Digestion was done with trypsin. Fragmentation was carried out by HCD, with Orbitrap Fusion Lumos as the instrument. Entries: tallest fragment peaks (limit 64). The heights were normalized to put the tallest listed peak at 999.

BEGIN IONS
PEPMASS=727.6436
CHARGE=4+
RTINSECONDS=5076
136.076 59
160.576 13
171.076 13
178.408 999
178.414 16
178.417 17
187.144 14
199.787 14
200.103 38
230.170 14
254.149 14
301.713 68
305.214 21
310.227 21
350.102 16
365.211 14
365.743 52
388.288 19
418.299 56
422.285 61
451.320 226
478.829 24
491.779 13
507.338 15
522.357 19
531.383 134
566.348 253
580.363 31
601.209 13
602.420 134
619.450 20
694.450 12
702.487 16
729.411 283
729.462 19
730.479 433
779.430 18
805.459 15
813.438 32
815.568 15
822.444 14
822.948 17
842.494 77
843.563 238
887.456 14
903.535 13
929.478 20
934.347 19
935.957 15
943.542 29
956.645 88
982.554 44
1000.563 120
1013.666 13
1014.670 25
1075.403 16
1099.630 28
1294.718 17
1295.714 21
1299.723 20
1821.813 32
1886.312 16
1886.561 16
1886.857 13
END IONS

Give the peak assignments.
  136.076 immonium Y
  200.103 internal AQ
  305.214 cleaved tag
  350.102 internal DSM[Oxidation]
  365.211 y3^2
  418.299 b1
  451.320 y1
  491.779 y6-18^2
  531.383 b2
  566.348 y2
  602.420 b3
  702.487 a4
  729.411 y3
  730.479 b4
  815.568 a5
  842.494 y4
  843.563 b5
  943.542 y5
  956.645 b6
  982.554 y6-18
  1000.563 y6
  1013.666 b7
  1099.630 y7

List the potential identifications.
[TMTpro]-LLAQLLGTSEEDSM[Oxidation]VGTLYDK[TMTpro] - firm, 99%

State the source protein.
MYG1 exonuclease (MYG1, Q9HB07), residues 143 to 163.

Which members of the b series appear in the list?
b1, b2, b3, b4, b5, b6 and b7.